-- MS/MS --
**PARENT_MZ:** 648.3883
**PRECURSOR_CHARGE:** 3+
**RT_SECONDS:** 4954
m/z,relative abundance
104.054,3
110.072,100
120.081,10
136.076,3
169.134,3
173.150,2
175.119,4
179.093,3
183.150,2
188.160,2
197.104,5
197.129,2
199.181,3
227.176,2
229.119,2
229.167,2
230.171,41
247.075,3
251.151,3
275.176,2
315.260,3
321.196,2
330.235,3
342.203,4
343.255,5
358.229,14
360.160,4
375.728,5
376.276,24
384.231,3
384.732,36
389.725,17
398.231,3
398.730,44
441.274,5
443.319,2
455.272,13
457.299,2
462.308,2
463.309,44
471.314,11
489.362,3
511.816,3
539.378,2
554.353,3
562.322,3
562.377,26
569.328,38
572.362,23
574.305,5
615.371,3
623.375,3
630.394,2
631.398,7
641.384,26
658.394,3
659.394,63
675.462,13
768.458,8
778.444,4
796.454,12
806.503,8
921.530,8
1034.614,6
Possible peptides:
1) [TMT6plex]-QITSHLLDMLVSK[TMT6plex] 0.99
Modifications: a TMT 6/10/11-plex tag on the N-terminus and a TMT 6/10/11-plex tag on K13
Elemental formula: C81[13C]8H153N19[15N]2O24S
Intensity explained: 82%
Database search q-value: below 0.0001
Protein's organism: Mus musculus
Neutral mass: 1942.143 Da
Annotation:
110.072,imm H
659.394,b(4)
463.309,y(2)
398.730,b(5)^2+
230.171,intact tag
569.328,b(8)^2+
562.377,y(3)
641.384,b(4)-18
376.276,y(1)
572.362,b(3)
389.725,b(5)-18^2+
358.229,b(1)
455.272,b(6)^2+
675.462,y(4)
796.454,b(5)
471.314,b(2)
806.503,y(5)
921.530,y(6)
768.458,a(5)
631.398,a(4)
1034.614,y(7)
360.160,internal LDM
342.203,internal LLD
778.444,b(5)-18
511.816,b(7)^2+
554.353,b(3)-18
247.075,internal DM
330.235,a(1)
104.054,imm M
251.151,internal HL
199.181,internal LL-28
229.119,internal LD
443.319,a(2)
227.176,internal LL

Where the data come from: The sample was sourced from Mus musculus. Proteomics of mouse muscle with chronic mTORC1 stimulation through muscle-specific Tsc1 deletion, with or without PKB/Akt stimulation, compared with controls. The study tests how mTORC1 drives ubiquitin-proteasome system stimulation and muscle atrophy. The sample: material: skeletal muscle. Cleavage enzyme: trypsin. MS instrument: Q Exactive HF.